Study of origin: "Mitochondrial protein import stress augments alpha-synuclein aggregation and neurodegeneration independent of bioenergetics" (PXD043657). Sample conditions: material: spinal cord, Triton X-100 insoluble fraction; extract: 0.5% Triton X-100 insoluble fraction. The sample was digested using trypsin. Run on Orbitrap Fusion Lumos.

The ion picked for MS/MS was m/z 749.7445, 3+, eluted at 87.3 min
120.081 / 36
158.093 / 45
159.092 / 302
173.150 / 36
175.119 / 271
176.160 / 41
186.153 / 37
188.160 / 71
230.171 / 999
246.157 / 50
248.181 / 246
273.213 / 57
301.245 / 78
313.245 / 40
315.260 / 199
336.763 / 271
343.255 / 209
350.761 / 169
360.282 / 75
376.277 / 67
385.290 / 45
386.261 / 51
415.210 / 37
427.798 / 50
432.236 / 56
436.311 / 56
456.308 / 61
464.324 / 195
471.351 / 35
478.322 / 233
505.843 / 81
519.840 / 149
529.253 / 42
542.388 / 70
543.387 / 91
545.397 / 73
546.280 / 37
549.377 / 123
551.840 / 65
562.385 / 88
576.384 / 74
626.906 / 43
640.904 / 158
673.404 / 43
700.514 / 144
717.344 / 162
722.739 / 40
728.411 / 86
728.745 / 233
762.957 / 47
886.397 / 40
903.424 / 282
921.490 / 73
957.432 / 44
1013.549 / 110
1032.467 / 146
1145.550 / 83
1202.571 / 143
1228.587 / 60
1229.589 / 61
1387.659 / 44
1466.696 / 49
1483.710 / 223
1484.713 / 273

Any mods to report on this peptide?
Yes, modified as follows: a TMT 6/10/11-plex tag on the N-terminus, a TMT 6/10/11-plex tag on K2 and oxidation on M6.

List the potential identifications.
#1 (tmt)-LK(tmt)PGTM(ox)IEWGNNWAR (confidence 99%)

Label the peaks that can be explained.
158.093 y(1)-NH3 | 159.092 imm(W) | 175.119 y(1) | 230.171 cleaved tag | 246.157 y(2) | 315.260 a(1) | 343.255 b(1) | 350.761 b(2)^2+ | 415.210 y(3)-NH3 | 427.798 b(4)^2+ | 432.236 y(3) | 478.322 b(5)^2+ | 529.253 y(4)-NH3 | 546.280 y(4) | 551.840 b(6)^2+ | 700.514 b(2) | 717.344 y(6) | 728.411 parent-CH4SO^3+ | 886.397 y(7)-NH3 | 903.424 y(7) | 1032.467 y(8) | 1145.550 y(9) | 1228.587 y(10)-CH4SO | 1229.589 y(10)-CH4SO 13C | 1483.710 y(13)-CH4SO | 1484.713 y(13)-CH4SO 13C

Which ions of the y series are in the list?
y1, y2, y3, y4, y6, y7, y8 and y9.

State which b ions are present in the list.
b1, b2, b4, b5 and b6.